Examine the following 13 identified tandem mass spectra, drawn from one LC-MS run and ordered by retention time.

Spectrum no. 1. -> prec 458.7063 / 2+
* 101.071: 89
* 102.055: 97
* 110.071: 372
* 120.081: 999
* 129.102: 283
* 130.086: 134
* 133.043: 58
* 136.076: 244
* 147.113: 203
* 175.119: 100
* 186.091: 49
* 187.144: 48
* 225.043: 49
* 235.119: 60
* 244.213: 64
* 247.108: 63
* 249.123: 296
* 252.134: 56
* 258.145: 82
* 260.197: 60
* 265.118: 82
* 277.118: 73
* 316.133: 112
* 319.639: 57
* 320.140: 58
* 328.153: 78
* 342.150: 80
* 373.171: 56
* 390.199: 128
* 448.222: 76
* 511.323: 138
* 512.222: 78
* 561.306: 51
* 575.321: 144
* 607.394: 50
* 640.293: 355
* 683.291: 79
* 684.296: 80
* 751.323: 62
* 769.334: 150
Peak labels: 102.055: imm(E), 120.081: imm(F), 129.102: y1-H2O, 130.086: y1-NH3, 136.076: imm(Y), 147.113: y1, 249.123: a2, 258.145: y2-H2O, 277.118: b2, 373.171: y3-NH3, 390.199: y3, 640.293: y5, 751.323: y6-H2O, 769.334: y6
Hits:
1) FESYNEK, confident, 99%
Elemental formula: C41H57N9O15
Calculated monoisotopic mass: 915.3974 Da
Precursor mass error: +0.7 ppm
Intensity explained: 59%
Source protein: RNA recognition motif domain containing protein (EHI_105200, C4M125)
Protein's organism: Entamoeba histolytica

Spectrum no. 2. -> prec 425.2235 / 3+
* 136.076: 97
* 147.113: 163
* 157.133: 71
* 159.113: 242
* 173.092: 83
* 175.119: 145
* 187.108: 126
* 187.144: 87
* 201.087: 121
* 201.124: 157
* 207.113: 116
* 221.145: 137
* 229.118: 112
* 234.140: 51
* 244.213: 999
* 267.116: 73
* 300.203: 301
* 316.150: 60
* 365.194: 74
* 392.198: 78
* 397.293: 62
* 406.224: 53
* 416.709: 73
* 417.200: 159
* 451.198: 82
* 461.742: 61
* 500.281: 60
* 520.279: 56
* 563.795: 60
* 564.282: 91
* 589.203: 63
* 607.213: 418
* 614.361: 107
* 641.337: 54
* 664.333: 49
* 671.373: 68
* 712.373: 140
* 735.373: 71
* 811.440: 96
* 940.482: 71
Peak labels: 147.113: y1, 207.113: a2, 406.224: y7^2, 461.742: y8-H2O^2, 520.279: y9^2, 563.795: y10^2, 564.282: b10^2, 641.337: y5, 712.373: y6, 811.440: y7, 940.482: y8
Hits:
1) FSVEVADKNHK, confident, 99%
Elemental formula: C56H88N16O18
Calculated monoisotopic mass: 1272.6463 Da
Precursor mass error: +1.9 ppm
Intensity explained: 19%
Source protein: Threonine dehydratase, putative (EHI_049910, C4LUI9)
Protein's organism: Entamoeba histolytica

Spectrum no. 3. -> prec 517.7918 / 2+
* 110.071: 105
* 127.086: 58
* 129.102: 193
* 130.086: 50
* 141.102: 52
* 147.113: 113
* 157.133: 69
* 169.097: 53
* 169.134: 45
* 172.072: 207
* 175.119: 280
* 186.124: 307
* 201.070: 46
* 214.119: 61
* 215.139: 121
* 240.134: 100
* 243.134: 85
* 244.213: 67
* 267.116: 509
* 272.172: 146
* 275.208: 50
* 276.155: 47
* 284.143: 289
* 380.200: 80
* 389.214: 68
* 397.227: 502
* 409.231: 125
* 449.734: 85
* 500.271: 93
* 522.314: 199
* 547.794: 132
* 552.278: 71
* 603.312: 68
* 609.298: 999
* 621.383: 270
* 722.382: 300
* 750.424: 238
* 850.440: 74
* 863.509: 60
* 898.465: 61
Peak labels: 110.071: imm(H), 172.072: b2, 175.119: y1, 272.172: y2, 409.231: y3, 522.314: y4, 621.383: y5, 750.424: y6, 863.509: y7
Hits:
1) GNLEVIHPR, confident, 99%
Elemental formula: C45H75N15O13
Calculated monoisotopic mass: 1033.5669 Da
Precursor mass error: +2.1 ppm
Intensity explained: 25%
Source protein: Ikappab kinase complex-associated protein (EHI_151220, C4LSG5)
Protein's organism: Entamoeba histolytica

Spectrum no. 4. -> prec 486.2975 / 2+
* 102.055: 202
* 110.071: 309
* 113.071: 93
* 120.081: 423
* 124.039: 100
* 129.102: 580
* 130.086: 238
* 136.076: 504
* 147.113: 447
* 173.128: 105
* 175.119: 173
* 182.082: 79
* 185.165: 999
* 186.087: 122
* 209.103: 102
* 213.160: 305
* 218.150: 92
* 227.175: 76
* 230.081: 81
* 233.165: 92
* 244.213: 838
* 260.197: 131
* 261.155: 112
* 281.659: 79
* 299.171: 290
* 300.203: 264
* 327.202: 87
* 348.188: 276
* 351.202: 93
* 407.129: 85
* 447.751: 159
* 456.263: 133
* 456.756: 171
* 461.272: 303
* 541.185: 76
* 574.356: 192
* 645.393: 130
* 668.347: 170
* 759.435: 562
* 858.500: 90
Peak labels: 129.102: y1-H2O, 130.086: y1-NH3, 147.113: y1, 185.165: a2, 213.160: b2, 261.155: y2, 299.171: int(NAI), 327.202: b3, 348.188: y3, 461.272: y4, 574.356: y5, 645.393: y6, 759.435: y7, 858.500: y8
Hits:
1) LVNAIISNK, confident, 99%
Elemental formula: C43H78N12O13
Calculated monoisotopic mass: 970.5811 Da
Precursor mass error: -0.7 ppm
Intensity explained: 49%
Source protein: Ribosome biogenesis protein BOP1 homolog (EHI_163740, C4M3V4)
Protein's organism: Entamoeba histolytica

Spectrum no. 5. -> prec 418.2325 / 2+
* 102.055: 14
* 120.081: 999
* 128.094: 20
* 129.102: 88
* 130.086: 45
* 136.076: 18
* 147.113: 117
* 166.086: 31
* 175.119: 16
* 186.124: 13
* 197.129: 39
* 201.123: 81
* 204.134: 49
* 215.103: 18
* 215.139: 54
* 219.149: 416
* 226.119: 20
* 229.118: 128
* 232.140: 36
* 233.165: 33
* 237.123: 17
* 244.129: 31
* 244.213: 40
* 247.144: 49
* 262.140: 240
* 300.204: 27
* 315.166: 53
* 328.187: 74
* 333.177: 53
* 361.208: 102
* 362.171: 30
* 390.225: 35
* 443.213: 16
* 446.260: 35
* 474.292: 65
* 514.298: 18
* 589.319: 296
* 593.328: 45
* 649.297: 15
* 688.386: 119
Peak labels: 120.081: imm(F), 129.102: y1-H2O, 130.086: y1-NH3, 147.113: y1, 201.123: int(DL-CO), 215.103: int(VD), 219.149: a2, 229.118: int(DL), 244.129: y2-H2O, 247.144: b2, 262.140: y2, 328.187: int(VDL), 361.208: y3, 362.171: b3, 443.213: int(DLVD), 474.292: y4, 589.319: y5, 688.386: y6
Hits:
1) FVDLVDK, confident, 99%
Elemental formula: C39H62N8O12
Calculated monoisotopic mass: 834.4487 Da
Precursor mass error: +2.1 ppm
Intensity explained: 81%
Source protein: Grainin, putative (EHI_060380, C4M6J3)
Protein's organism: Entamoeba histolytica

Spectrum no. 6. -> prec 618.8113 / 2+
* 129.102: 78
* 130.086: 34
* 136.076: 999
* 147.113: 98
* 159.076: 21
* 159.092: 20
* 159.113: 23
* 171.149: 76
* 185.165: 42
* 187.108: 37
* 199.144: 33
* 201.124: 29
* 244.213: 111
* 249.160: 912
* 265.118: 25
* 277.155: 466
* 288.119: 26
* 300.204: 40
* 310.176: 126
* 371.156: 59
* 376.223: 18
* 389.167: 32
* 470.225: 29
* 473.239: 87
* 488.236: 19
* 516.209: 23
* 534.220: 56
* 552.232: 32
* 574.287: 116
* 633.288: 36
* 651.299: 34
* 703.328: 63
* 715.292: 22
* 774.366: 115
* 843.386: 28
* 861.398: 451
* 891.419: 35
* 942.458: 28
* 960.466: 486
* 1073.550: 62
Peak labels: 129.102: y1-H2O, 130.086: y1-NH3, 136.076: imm(Y), 147.113: y1, 159.076: int(SA), 159.113: int(VS-CO), 187.108: int(VS), 249.160: a2, 265.118: int(TY), 277.155: b2, 288.119: int(SAE), 310.176: y2, 376.223: b3, 389.167: int(SAET), 473.239: y3, 574.287: y4, 703.328: y5, 774.366: y6, 843.386: y7-H2O, 861.398: y7, 942.458: y8-H2O, 960.466: y8, 1073.550: y9
Hits:
1) YLVSAETYYK, confident, 99%
Elemental formula: C59H85N11O18
Calculated monoisotopic mass: 1235.6074 Da
Precursor mass error: +0.5 ppm
Intensity explained: 86%
Source protein: Protein transport protein SEC23 (EHI_175480, A0A8U0WPJ2)
Protein's organism: Entamoeba histolytica

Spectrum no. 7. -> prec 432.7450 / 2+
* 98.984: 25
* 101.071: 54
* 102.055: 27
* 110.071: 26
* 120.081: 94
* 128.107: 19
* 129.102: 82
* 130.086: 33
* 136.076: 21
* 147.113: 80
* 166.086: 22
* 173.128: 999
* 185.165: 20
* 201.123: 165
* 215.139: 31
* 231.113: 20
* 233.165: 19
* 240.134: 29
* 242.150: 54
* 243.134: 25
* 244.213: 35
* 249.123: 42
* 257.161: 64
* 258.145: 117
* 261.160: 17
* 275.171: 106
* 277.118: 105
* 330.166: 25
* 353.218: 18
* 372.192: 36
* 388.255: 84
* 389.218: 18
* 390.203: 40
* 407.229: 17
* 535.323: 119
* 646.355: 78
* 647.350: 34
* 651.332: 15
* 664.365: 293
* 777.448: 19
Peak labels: 101.071: imm(Q), 102.055: imm(E), 120.081: imm(F), 129.102: y1-H2O, 130.086: y1-NH3, 147.113: y1, 173.128: a2, 201.123: b2, 215.139: int(LE-CO), 233.165: int(FL-CO), 242.150: int(LQ), 243.134: int(LE), 249.123: int(EF-CO), 257.161: y2-H2O, 258.145: y2-NH3, 261.160: int(FL), 275.171: y2, 277.118: int(EF), 330.166: b3, 372.192: int(LEF-H2O), 388.255: y3, 389.218: int(FLQ), 390.203: int(LEF), 535.323: y4, 646.355: y5-H2O, 664.365: y5, 777.448: y6
Hits:
1) SLEFLQK, confident, 99%
Elemental formula: C40H65N9O12
Calculated monoisotopic mass: 863.4753 Da
Precursor mass error: +0.2 ppm
Intensity explained: 90%
Source protein: Arp2/3 complex 34 kDa subunit (EHI_091250, C4M782)
Protein's organism: Entamoeba histolytica

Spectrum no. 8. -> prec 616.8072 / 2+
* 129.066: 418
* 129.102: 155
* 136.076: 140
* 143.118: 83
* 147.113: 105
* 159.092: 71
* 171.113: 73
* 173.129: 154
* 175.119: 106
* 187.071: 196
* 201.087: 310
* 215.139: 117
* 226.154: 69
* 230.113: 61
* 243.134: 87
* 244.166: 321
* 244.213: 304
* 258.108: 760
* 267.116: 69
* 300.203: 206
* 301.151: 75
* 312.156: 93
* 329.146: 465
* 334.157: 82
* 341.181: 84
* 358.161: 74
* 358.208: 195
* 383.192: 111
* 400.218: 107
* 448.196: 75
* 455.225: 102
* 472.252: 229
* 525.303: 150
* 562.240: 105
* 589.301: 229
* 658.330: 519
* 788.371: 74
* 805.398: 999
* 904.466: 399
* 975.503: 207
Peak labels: 129.066: b2, 129.102: y1-H2O, 143.118: int(AV-CO), 147.113: y1, 159.092: imm(W), 171.113: int(AV), 187.071: int(GE), 201.087: int(EA), 226.154: y2-H2O, 230.113: a3, 244.166: y2, 258.108: b3, 301.151: a4, 329.146: b4, 334.157: int(FW), 341.181: y3-NH3, 358.208: y3, 448.196: int(FWN), 455.225: y4-NH3, 472.252: y4, 562.240: int(FWNN), 658.330: y5, 788.371: y6-NH3, 805.398: y6, 904.466: y7, 975.503: y8
Hits:
1) AGEAVFWNNPK, confident, 99%
Elemental formula: C57H81N15O16
Calculated monoisotopic mass: 1231.5986 Da
Precursor mass error: +1.0 ppm
Intensity explained: 76%
Source protein: Uncharacterized protein (EHI_083620, C4M946)
Protein's organism: Entamoeba histolytica

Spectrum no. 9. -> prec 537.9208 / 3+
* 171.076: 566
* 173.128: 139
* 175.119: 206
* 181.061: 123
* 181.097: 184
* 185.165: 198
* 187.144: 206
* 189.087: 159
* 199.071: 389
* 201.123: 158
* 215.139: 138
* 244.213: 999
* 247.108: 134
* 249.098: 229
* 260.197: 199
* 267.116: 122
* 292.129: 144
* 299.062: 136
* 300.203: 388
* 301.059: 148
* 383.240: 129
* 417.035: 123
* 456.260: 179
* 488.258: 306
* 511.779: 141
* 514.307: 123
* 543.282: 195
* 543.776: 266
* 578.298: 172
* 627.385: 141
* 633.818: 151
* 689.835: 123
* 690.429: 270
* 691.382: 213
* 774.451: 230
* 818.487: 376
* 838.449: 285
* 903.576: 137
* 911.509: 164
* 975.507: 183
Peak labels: 189.087: a2, 199.071: b2-H2O, 260.197: y2, 456.260: y8-CH4SO^2, 488.258: y8^2, 543.776: y9-NH3^2, 578.298: y5, 627.385: y6-CH4SO, 633.818: y10^2, 691.382: y6, 774.451: y7-CH4SO, 838.449: y7, 911.509: y8-CH4SO, 975.507: y8
Hits:
1) ESEYQHFLM(+15.99)NGLK, confident, 99%
Elemental formula: C71H106N18O23S
Calculated monoisotopic mass: 1610.7399 Da
Precursor mass error: +0.4 ppm
Intensity explained: 34%
Source protein: WH2 domain-containing protein (EHI_016130, C4MAN6)
Protein's organism: Entamoeba histolytica

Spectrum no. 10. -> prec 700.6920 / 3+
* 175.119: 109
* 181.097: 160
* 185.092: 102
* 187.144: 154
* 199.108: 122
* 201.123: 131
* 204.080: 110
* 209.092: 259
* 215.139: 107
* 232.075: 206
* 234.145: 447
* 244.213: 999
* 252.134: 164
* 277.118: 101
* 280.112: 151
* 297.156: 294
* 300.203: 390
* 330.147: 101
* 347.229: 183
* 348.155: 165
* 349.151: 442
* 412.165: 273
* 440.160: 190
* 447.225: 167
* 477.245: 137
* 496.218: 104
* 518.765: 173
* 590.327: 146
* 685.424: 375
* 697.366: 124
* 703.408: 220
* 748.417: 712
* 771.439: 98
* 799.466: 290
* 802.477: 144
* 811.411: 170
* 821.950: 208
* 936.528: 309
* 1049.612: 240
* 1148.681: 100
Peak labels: 199.108: a2, 209.092: b2-H2O, 234.145: y2, 330.147: int(PSY-H2O), 347.229: y3, 348.155: int(PSY), 440.160: b4-H2O, 447.225: int(PSYV), 685.424: y6, 697.366: int(PSYVLH), 748.417: y13^2, 799.466: y7, 821.950: y14^2, 936.528: y8, 1049.612: y9, 1148.681: y10
Hits:
1) EPAC(+57.02)FPSYVLHNPQIISK, confident, 99%
Elemental formula: C96H146N24O27S
Calculated monoisotopic mass: 2099.0510 Da
Precursor mass error: +1.5 ppm
Intensity explained: 44%
Source protein: PIWI, putative (EHI_125650, C4LVV2)
Protein's organism: Entamoeba histolytica

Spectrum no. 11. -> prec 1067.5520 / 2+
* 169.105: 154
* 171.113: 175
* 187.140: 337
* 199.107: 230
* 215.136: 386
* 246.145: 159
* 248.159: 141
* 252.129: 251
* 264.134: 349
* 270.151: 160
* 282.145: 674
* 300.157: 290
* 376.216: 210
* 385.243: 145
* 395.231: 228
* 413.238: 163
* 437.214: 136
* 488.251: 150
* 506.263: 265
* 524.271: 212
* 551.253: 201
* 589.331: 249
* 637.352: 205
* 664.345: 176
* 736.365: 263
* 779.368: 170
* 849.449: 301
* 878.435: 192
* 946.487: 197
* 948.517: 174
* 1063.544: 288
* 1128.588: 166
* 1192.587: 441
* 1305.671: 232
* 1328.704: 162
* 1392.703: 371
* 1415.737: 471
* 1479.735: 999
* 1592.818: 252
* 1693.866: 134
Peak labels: 171.113: int(PT-CO), 199.107: int(PT), 215.136: a2, 248.159: y2, 282.145: int(PTT-H2O), 300.157: int(PTT), 376.216: y3, 413.238: int(LPTT), 524.271: b5-H2O, 589.331: y5, 637.352: b6-H2O, 736.365: y6, 849.449: y7, 946.487: y17^2, 948.517: y8, 1063.544: y9, 1128.588: y10-CH4SO, 1192.587: y10, 1305.671: y11, 1328.704: y12-CH4SO, 1392.703: y12, 1415.737: y13-CH4SO, 1479.735: y13, 1592.818: y14, 1693.866: y15
Hits:
1) ELPTTISSLEDVLM(+15.99)NVQTK, confident, 99%
Elemental formula: C91H156N22O34S
Calculated monoisotopic mass: 2133.0875 Da
Precursor mass error: +0.9 ppm
Intensity explained: 71%
Source protein: Purine nucleoside phosphorylase, putative (EHI_048740, C4M2Y7)
Protein's organism: Entamoeba histolytica

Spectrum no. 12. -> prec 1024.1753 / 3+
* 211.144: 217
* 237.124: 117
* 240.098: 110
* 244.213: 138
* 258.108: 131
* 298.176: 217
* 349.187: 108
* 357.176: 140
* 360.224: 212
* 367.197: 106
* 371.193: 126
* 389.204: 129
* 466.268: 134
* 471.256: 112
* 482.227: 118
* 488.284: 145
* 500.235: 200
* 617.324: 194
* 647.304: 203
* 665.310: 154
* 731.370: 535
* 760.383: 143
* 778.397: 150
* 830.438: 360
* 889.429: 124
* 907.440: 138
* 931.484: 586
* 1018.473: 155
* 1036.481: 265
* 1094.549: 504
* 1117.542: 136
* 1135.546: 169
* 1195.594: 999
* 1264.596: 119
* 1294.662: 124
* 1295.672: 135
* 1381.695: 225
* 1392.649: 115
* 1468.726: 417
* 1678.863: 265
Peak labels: 211.144: int(PI), 240.098: int(EQ-H2O), 258.108: int(EQ), 298.176: int(PIS), 357.176: int(VEQ), 360.224: y3, 371.193: b4-H2O, 389.204: b4, 471.256: y4-NH3, 488.284: y4, 500.235: b5-H2O, 617.324: y5, 647.304: b6-H2O, 665.310: b6, 731.370: y6, 760.383: b7-H2O, 778.397: b7, 830.438: y7, 889.429: b8-H2O, 907.440: b8, 931.484: y8, 1018.473: b9-H2O, 1036.481: b9, 1094.549: y9, 1117.542: b10-H2O, 1135.546: b10, 1195.594: y10, 1264.596: b11, 1294.662: y11, 1295.672: y11+i, 1381.695: y12, 1392.649: b12, 1468.726: y13, 1678.863: y15
Hits:
1) SSLTEFLEEVEQPISSVTYTVNEQNVK, confident, 99%
Elemental formula: C134H212N32O50
Calculated monoisotopic mass: 3069.5030 Da
Precursor mass error: +0.3 ppm
Intensity explained: 92%
Source protein: Autophagy protein 5 (EHI_022880, C4LUK1)
Protein's organism: Entamoeba histolytica

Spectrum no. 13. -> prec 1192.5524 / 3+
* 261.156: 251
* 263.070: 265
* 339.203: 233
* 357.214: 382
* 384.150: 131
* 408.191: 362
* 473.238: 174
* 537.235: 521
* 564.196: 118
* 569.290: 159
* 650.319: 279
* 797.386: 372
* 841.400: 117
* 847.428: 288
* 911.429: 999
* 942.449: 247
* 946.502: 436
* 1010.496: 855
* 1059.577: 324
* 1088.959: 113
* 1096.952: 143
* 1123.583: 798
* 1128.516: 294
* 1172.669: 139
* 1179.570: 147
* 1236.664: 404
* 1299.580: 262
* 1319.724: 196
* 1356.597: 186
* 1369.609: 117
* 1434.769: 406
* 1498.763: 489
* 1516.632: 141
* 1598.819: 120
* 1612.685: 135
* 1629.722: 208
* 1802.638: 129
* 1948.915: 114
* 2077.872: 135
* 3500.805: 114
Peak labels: 261.156: y2, 263.070: int(M(+15.99)D), 339.203: b3-H2O, 357.214: b3, 384.150: int(PDGN), 408.191: y3, 473.238: y4-CH4SO, 537.235: y4, 569.290: b5, 650.319: y5, 797.386: y6, 841.400: b8, 847.428: y7-CH4SO, 911.429: y7, 942.449: b9, 946.502: y8-CH4SO, 1010.496: y8, 1059.577: y9-CH4SO, 1096.952: b21^2, 1123.583: y9, 1128.516: b11, 1172.669: y10-CH4SO, 1236.664: y10, 1299.580: b13, 1356.597: b14, 1434.769: y12-CH4SO, 1498.763: y12, 1516.632: b15, 1612.685: b16-NH3, 1629.722: b16, 2077.872: b20
Hits:
1) DKLPDGNTTGEGNGC(+57.02)LM(+15.99)DSVDFLLVNFIEM(+15.99)NK, confident, 99%
Elemental formula: C151H239N39O55S3
Calculated monoisotopic mass: 3574.6266 Da
Precursor mass error: +2.5 ppm
Intensity explained: 90%
Source protein: Vacuolar protein sorting 35 (EHI_002990, A0A8U0WP17)
Protein's organism: Entamoeba histolytica

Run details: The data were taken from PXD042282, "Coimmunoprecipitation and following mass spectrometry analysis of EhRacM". The analysed material came from Entamoeba histolytica HM-1:IMSS. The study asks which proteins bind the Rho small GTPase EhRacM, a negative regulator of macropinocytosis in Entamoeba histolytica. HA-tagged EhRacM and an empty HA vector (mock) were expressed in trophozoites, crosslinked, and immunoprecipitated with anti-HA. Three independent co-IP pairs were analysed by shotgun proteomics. Recorded for this sample: strain: HM-1:IMSS; material: trophozoites; genotype: empty vector (pEhEx-HA mock); treatment: DSP crosslinking; medium: BIS medium; extract: anti-HA co-immunoprecipitation eluate. The peptides result from digestion with trypsin. Run on Orbitrap Fusion Lumos.